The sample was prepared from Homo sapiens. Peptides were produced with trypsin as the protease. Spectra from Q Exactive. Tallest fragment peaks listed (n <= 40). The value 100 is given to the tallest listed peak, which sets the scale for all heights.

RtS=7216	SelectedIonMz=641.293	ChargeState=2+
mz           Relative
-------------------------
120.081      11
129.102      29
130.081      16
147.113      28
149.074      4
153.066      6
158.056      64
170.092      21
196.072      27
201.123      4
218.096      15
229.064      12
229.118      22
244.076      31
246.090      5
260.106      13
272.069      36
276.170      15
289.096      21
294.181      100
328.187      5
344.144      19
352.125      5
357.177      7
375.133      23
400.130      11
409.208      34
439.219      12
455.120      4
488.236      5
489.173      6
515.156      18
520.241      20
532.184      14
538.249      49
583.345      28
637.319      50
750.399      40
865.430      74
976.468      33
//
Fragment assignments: 147.113 is y(1); 294.181 is y(2); 409.208 is y(3); 538.249 is y(4); 637.319 is y(5); 750.399 is y(6); 865.430 is y(7); 158.056 is b(1); 289.096 is b(2); 532.184 is b(4); 129.102 is y(1)-H2O; 276.170 is y(2)-H2O; 520.241 is y(4)-H2O; 976.468 is y(8)-NH3; 272.069 is b(2)-NH3; 400.130 is b(3)-NH3; 515.156 is b(4)-NH3; 201.123 is internal DL-CO; 229.118 is internal DL; 260.106 is internal MQ; 328.187 is internal DLV; 344.144 is internal VED; 357.177 is internal QDL; 375.133 is internal MQD; 120.081 is immonium F
Possible sequences: {"(+43.01)-NMQDLVEDFK": "85%", "none of these": "15%"}
Modifications: carbamylation on the N-terminus; Matched intensity: 79%; Cleavages seen: 9 of 9; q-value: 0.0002; Protein: Keratin, type II cytoskeletal 5 (KRT5, P13647); Location: 246-255; Species: Homo sapiens; Order taken from the database: none